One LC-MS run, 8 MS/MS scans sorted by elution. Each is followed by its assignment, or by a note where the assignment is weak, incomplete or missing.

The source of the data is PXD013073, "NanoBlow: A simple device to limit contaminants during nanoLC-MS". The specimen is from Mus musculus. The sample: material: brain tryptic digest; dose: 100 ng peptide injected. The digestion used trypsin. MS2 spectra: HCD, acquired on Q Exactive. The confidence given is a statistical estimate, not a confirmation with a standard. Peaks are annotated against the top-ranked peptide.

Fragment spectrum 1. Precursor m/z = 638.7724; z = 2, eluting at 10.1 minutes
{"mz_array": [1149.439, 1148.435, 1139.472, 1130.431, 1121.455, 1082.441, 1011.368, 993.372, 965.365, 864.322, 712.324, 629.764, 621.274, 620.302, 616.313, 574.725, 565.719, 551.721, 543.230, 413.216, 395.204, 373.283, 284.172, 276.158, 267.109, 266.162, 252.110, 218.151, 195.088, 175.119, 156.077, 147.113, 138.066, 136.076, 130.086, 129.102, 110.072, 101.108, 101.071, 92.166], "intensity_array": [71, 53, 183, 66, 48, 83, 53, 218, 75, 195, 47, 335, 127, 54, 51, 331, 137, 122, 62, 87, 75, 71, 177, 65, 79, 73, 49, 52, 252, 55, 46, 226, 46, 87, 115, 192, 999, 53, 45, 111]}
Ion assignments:
- 147.113: y1
- 284.172: y2
- 413.216: y3
- 1082.441: y9
- 1139.472: y10
- 195.088: b2
- 252.110: b3
- 543.230: b5
- 864.322: b8
- 993.372: b9
- 1130.431: b10
- 565.719: b10^2
- 129.102: y1-18
- 130.086: y1-17
- 266.162: y2-18
- 395.204: y3-18
- 1121.455: y10-18
- 629.764: p-18^2
- 267.109: internal EH
- 101.071: imm Q
- 101.108: imm K
- 110.072: imm H
- 136.076: imm Y
Top hit: HGGYQPSDEHK and a sodium ion in place of a proton (+21.982 Da), position not fixed by the fragments
Posterior probability: 90%

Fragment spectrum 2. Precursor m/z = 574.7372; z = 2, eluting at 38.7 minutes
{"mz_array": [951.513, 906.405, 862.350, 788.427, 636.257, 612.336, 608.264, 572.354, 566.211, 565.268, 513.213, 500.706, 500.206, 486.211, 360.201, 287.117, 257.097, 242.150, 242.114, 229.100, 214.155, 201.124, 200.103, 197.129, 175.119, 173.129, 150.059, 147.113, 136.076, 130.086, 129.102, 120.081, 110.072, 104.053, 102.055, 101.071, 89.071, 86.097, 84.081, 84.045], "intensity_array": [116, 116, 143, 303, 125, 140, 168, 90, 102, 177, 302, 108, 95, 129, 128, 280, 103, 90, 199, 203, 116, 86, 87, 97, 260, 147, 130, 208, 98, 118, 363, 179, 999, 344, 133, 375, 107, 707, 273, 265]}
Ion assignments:
- 150.059: y1
- 287.117: y2
- 513.213: y4
- 257.097: b2
- 636.257: b5
- 862.350: b7
- 500.206: b8^2
- 229.100: a2
- 608.264: a5
- 214.155: internal LQ-28
- 242.150: internal LQ
- 84.045: imm E-18
- 86.097: imm L/I
- 101.071: imm Q
- 102.055: imm E
- 104.053: imm M
- 110.072: imm H
- 500.706: b8^2 iso1
Top hit: C(+39.99)LQNHPEHM
Posterior probability: 45%

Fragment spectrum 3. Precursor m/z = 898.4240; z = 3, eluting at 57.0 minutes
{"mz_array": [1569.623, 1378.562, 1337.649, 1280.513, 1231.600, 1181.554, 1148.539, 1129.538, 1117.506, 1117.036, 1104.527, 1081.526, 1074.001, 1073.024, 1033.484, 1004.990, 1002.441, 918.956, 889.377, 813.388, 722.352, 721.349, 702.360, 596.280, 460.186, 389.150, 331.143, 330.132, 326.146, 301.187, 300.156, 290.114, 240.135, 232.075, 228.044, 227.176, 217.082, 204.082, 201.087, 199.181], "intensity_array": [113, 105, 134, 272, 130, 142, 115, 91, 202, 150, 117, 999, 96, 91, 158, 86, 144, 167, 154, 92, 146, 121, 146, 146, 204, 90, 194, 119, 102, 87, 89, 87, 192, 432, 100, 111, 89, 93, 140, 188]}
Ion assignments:
- 918.956: y18^2
- 1081.526: y22^2
- 1117.036: y23^2
- 1181.554: y24^2
- 232.075: b2
- 331.143: b3
- 460.186: b4
- 204.082: a2
- 300.156: internal VEA
- 326.146: internal PGGN
- 389.150: internal C(+57.02)VE
Top hit: AC(+57.02)VEAPGGNPIC(+57.02)SLHDQGAGGNGNVLK selected as M+1
Posterior probability: 60%

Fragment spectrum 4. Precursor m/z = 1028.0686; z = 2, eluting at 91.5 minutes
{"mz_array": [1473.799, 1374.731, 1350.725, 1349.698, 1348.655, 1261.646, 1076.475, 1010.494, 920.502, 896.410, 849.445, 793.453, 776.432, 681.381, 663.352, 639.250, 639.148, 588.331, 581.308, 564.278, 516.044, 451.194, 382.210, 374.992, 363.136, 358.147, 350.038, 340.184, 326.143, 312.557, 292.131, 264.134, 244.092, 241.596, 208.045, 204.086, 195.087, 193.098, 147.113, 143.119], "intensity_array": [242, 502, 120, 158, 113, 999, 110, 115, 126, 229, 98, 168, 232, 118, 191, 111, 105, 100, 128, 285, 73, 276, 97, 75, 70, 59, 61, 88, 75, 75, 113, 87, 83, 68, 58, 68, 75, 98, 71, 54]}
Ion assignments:
- 147.113: y1
- 1261.646: y12
- 1374.731: y13
- 1473.799: y14
- 581.308: b7
- 793.453: b9
- 451.194: b6-17
- 564.278: b7-17
- 663.352: b8-17
- 776.432: b9-17
- 326.143: internal GPGN
- 382.210: internal PGNL
Top hit: AAGPGNLVLPGSLTASLEC(+57.02)VK selected as M+1
Posterior probability: 60%

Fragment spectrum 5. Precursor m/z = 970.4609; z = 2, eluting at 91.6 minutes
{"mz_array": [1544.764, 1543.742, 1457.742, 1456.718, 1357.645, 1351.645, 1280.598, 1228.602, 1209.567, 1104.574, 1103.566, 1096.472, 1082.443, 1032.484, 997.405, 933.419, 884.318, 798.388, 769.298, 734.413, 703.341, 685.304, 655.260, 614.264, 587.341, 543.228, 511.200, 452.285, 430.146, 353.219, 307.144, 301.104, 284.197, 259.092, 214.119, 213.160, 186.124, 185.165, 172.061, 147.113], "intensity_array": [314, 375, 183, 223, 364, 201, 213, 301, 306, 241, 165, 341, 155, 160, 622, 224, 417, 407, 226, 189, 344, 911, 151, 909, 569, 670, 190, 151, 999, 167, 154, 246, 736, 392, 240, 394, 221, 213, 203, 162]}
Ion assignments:
- 147.113: y1
- 307.144: y2
- 511.200: y4
- 655.260: y6
- 769.298: y7
- 884.318: y8
Top hit: VDDELTALVVDNGSGM(+15.99)C(+57.02)K selected as M+1
Posterior probability: 85%
Mods: oxidation on M16 and carbamidomethylation on C17
Formula: C78H131N21O32S2
Theoretical neutral mass: 1937.8710 Da
Matched intensity: 10%
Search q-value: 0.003
Order not fixed by the main ion series: V1-V10, G13-S14, G15-M16

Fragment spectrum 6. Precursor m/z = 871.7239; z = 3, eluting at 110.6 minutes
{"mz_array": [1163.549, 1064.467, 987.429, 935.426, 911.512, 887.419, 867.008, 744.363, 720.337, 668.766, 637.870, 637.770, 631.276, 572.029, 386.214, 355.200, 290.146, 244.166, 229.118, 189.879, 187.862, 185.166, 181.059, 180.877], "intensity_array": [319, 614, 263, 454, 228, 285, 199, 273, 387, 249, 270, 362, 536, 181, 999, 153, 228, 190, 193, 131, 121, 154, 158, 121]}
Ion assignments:
- 290.146: y2
- 720.337: y6
- 935.426: y8
- 1064.467: y9
- 1163.549: y10
- 987.429: b8
- 668.766: b11^2
Top hit: ELHDMFVDMAM(+15.99)LVESQGEMIDR selected as M+1
Posterior probability: 55%
Other contenders: ELHDMFVDM(+15.99)AMLVESQGEMIDR selected as M+1 (30%)

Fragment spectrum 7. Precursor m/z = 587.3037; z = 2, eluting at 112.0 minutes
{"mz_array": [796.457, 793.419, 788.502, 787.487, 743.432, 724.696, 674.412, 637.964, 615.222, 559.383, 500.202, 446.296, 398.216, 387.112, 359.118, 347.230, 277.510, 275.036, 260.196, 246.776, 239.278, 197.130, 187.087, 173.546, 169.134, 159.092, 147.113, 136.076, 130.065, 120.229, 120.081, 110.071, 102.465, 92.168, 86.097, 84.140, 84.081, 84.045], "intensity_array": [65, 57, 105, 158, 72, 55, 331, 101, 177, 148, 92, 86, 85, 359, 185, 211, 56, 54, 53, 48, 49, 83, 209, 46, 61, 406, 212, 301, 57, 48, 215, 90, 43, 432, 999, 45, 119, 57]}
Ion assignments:
- 147.113: y1
- 260.196: y2
- 347.230: y3
- 446.296: y4
- 559.383: y5
- 674.412: y6
- 787.487: y7
- 387.112: b3
- 500.202: b4
- 615.222: b5
- 359.118: a3
- 84.081: imm K-17
- 86.097: imm L/I
- 159.092: imm W
Top hit: C(+39.99)GWLDLVSLK
Posterior probability: 70%

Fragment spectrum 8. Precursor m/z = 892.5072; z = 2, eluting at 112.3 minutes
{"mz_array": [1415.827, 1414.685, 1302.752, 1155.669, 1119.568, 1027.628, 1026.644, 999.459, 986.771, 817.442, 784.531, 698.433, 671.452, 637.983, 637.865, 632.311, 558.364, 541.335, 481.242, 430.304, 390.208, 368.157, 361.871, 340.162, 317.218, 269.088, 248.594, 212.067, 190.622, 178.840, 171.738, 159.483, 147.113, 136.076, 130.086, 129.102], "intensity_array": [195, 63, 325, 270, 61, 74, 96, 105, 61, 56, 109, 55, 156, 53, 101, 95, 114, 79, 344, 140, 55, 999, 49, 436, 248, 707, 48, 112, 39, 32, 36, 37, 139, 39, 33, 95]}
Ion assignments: no assignments
Top hit: not identified